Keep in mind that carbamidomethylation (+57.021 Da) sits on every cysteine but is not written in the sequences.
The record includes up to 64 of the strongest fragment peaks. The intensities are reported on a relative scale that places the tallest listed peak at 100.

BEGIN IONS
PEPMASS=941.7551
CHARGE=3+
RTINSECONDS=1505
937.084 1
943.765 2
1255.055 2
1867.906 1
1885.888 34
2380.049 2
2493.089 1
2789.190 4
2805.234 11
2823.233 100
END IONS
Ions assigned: 1255.055 (y21++); 2823.233 (prec)
Call: WQQGNVFSCSVMHEALHNHYTQK with a sodium ion in place of a proton (+21.982 Da); the site is not settled
Match probability: 40%
Next best: other, probability 60%
Observed mass: 2822.243 Da

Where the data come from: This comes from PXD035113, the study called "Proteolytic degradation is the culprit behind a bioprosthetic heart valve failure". The sample derives from Homo sapiens. The proteins underwent trypsin digestion. Acquired on maXis.